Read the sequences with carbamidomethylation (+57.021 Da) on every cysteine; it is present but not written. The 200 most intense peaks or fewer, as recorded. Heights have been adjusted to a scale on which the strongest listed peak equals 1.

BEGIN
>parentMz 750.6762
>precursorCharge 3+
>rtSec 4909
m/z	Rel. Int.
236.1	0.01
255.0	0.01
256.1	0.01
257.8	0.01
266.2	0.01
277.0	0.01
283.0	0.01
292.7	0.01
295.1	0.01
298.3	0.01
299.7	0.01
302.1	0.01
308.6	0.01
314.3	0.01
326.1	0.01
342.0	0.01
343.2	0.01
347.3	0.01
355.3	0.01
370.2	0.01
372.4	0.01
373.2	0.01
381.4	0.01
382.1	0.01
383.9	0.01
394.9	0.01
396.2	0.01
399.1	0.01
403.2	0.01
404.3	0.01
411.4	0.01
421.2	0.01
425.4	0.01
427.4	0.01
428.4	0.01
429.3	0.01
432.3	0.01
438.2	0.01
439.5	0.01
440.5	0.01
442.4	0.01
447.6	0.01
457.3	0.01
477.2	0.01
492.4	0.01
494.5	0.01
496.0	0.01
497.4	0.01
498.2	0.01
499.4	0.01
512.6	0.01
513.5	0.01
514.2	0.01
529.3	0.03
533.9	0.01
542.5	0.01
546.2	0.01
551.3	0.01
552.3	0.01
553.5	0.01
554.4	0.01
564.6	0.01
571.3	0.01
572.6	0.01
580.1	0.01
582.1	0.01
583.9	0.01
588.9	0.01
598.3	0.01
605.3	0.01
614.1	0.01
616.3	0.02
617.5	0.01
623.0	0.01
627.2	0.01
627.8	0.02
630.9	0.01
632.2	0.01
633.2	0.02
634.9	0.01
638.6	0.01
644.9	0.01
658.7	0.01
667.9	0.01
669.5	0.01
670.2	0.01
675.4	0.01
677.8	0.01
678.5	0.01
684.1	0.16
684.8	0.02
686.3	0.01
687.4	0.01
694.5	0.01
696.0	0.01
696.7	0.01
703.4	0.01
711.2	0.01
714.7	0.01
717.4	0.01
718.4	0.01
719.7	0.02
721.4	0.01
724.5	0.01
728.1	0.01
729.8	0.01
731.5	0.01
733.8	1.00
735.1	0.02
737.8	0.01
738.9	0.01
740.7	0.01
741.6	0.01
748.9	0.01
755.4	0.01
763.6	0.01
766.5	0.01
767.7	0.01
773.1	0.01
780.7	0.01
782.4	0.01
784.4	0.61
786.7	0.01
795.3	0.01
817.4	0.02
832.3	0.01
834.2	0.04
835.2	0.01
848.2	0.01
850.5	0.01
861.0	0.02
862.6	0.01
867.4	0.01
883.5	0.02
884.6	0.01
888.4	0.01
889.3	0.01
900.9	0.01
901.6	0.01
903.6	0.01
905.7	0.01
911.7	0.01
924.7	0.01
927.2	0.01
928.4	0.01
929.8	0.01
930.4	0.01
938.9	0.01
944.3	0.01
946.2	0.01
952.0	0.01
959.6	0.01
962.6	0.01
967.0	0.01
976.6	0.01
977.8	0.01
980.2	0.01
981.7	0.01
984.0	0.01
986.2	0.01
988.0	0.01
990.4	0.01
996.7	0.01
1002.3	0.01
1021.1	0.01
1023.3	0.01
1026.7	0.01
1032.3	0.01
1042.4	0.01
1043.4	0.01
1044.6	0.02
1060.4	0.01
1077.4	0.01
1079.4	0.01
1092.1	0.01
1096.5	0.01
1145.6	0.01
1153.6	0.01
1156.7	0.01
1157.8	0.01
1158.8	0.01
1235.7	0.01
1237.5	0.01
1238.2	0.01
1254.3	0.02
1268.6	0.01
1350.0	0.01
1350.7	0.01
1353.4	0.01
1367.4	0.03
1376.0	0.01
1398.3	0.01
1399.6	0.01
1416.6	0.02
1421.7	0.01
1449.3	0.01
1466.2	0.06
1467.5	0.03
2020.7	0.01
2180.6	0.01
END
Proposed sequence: NPAYCDIPCYLVPASPCPR (0.90)
Formula: C98H148N26O29S3; Calculated mass: 2249.0068 Da; Share of listed intensity explained: 77%; Bond coverage: 5 of 18; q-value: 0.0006; From protein: Spider venom protein (NPIL_327891, A0A8X6UUP1); Residues: 29-47; Protein's organism: Nephila pilipes; Observed mass: 2249.007 Da
Interpreted peaks:
529.3  y4
616.3  y5
784.4  y7
883.5  y8
1416.6  y12
834.2  b7
1367.4  b11
684.1  b11++
733.8  b12++
617.5  y5 13C
835.2  b7 13C
884.6  y8 13C

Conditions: The sample analysed here came from Nephila pilipes. Proteins were digested with trypsin. Acquisition instrument: LTQ Orbitrap. Low-resolution MS/MS; allow 0.5 m/z on fragment masses.